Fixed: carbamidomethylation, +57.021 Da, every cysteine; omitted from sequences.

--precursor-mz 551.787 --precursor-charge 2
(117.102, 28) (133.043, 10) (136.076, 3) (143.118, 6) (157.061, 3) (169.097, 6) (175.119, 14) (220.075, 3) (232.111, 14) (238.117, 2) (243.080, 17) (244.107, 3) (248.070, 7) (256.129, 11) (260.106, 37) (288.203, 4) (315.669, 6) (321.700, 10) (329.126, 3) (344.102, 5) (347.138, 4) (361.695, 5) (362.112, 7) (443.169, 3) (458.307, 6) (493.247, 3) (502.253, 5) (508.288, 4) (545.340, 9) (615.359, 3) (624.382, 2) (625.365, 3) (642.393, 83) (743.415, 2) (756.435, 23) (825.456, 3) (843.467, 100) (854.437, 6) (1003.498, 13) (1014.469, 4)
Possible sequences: {"VCSNPSGLIR": "99%"}
PTMs: only the fixed ones; Species: Phaffia rhodozyma
Labelled peaks: imm. C(cam) at 133.043; y1 at 175.119; internal-CS-CO at 220.075; a2 at 232.111; internal-CS at 248.070; b2 at 260.106; y2 at 288.203; y6(2+) at 321.700; b3-H2O at 329.126; internal-CSN-H2O at 344.102; b3 at 347.138; internal-CSN at 362.112; b4-H2O at 443.169; y4 at 458.307; y9-H2O(2+) at 493.247; y9(2+) at 502.253; y5 at 545.340; y6-H2O at 624.382; y6-NH3 at 625.365; y6 at 642.393; y7 at 756.435; y8-H2O at 825.456; y8 at 843.467; y9 at 1003.498

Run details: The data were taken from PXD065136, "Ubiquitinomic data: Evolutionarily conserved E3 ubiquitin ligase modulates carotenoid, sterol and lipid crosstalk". Organism of origin: Phaffia rhodozyma. Protease: trypsin. The instrument in this experiment was Q Exactive HF-X; ions were fragmented by HCD.